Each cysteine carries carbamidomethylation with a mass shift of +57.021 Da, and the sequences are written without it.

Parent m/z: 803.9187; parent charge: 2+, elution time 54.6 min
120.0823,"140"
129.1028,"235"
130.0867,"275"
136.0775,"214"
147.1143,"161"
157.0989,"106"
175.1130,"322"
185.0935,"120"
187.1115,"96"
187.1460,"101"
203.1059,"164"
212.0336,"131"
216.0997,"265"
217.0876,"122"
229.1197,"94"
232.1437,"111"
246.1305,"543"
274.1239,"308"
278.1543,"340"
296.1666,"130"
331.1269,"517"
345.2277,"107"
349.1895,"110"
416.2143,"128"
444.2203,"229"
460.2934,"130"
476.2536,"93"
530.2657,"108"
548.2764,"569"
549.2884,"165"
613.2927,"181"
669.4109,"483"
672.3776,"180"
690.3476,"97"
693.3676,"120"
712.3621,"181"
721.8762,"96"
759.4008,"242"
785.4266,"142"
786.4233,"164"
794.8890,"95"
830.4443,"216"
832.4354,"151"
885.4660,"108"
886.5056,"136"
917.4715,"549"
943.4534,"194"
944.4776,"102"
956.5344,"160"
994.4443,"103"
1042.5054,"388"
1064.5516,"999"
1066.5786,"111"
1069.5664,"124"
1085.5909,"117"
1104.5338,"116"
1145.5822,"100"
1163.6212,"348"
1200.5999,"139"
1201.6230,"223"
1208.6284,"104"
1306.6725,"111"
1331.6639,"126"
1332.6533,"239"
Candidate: SQDLVFSASPDATIR 99%
PTMs: none
Formula: C69H111N19O25
Precursor error: +14.3 ppm
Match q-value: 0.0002
Source protein: Pre-mRNA-processing factor 19 (PRPF19, Q9UMS4)
Protein positions: 275-289
Specificity: one end was not made by the enzyme
Order not shown by the fragments: S1-Q2, P10-D11, A12-R15
Fragment annotation: 460.2934 (y4), 672.3776 (y6 +PD), 759.4008 (y7 +S), 830.4443 (y8 +A), 917.4715 (y9 +S), 1064.5516 (y10 +F), 1163.6212 (y11 +V), 216.0997 (b2 +SQ), 331.1269 (b3 +D), 444.2203 (b4 +L), 690.3476 (b6 +VF), 1145.5822 (y11-H2O), 416.2143 (a4), 794.8890 (parent-H2O++), 120.0823 (F immonium)

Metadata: Taxon: Homo sapiens. Human proximal tubular HK-2 cells were exposed to sodium oxalate (with sodium selenite also studied) to investigate oxalate-induced injury and ferroptosis by label-free proteomics. These runs hold untreated HK-2 cells and sodium oxalate-treated cells, three replicates each. The sample: strain: HK-2; material: cells. Digestion protease: trypsin. How were the spectra acquired? On Q Exactive, using HCD.